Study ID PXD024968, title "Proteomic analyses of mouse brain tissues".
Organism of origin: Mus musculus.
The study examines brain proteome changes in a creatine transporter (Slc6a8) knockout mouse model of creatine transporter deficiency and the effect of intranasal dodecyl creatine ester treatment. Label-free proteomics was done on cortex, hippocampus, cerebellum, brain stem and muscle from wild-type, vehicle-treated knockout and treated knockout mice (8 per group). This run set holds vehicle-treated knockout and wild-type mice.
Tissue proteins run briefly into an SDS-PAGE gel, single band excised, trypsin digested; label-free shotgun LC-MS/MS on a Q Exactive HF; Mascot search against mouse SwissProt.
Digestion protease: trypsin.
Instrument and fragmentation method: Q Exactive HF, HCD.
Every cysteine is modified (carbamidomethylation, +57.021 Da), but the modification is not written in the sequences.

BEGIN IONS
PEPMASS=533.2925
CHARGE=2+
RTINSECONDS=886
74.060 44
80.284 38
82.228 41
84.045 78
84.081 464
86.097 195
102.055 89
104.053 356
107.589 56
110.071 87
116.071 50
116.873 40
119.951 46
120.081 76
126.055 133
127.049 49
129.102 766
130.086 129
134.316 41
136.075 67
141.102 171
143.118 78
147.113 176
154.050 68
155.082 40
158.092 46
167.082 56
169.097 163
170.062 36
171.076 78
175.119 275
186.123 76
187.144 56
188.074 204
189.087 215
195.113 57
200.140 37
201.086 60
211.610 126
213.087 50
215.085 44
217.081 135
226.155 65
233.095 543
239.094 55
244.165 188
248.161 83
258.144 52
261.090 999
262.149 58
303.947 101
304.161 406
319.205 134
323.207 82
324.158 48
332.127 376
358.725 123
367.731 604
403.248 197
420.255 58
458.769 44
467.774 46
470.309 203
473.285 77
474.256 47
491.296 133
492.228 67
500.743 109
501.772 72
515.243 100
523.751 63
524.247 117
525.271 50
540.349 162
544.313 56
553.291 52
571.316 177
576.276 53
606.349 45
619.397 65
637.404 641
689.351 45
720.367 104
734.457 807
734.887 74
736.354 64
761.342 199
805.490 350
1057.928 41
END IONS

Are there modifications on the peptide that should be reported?
No modifications to list.

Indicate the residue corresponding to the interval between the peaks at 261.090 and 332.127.
Gap 71.037: alanine (A), residue mass 71.037.

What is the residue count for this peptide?
Peptide length = 10 residues.

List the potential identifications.
MEAPPPKAPK [very high]

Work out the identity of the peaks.
261.090: b2, 734.457: y7, 129.102: y1-H2O, 637.404: y6, 367.731: y7++, 233.095: a2, 84.081: K-NH3 immonium, 332.127: b3, 104.053: M immonium, 805.490: y8, 403.248: y8++, 244.165: y2, 147.113: y1, 141.102: int AP-CO, 169.097: int AP, 540.349: y5, 319.205: y6++, 491.296: int PPPKA, 130.086: y1-NH3, 102.055: E immonium, 323.207: int PPK, 84.045: E-H2O immonium, 226.155: y2-H2O, 201.086: int EA, 195.113: int PP, 467.774: y9++, 458.769: y9-H2O++, 200.140: int KA

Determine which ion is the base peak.
The signal at m/z 261.090 is annotated b2: the first 2 residues (ME), charge 1+.

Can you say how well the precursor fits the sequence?
Error in ppm: +1.5 (calculated m/z 533.2917).